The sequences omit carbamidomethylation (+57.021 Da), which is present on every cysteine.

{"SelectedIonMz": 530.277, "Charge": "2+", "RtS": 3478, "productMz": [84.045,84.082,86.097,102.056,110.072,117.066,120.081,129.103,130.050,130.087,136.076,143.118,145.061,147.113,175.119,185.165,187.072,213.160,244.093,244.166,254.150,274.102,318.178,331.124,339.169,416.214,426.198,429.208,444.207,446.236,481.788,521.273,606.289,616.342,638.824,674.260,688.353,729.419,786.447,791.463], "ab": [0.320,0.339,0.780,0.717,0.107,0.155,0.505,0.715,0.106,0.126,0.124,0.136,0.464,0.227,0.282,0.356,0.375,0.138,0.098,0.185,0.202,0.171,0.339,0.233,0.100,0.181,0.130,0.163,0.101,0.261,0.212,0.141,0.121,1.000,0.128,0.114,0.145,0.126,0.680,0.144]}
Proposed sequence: SGEGLGIQGNK
Probability correct: 0.99
Close rivals: none
PTMs: none | Bonds covered: 7 of 10 | Protein: Protein SQS1 (SQS1, P53866)
Assigned peaks:
84.045  immonium E-H2O
84.082  immonium K-NH3
86.097  immonium L/I
102.056  immonium E
117.066  a(2)
129.103  y(1)-H2O
130.087  y(1)-NH3
145.061  b(2)
147.113  y(1)
187.072  internal GE
244.093  internal GEG
274.102  b(3)
318.178  y(3)
331.124  b(4)
416.214  a(5)
426.198  b(5)-H2O
429.208  y(4)-NH3
444.207  b(5)
446.236  y(4)
521.273  p-H2O 2+
616.342  y(6)
729.419  y(7)
786.447  y(8)

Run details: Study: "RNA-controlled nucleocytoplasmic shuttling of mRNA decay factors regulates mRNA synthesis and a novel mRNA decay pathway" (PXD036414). Sample: Saccharomyces cerevisiae. Recorded for this sample: treatment: anti-FLAG pull-down (bait Xrn1-FLAG); extract: SDS-PAGE in-gel tryptic digest. The peptides result from digestion with trypsin. How were the spectra acquired? On Q Exactive, using HCD.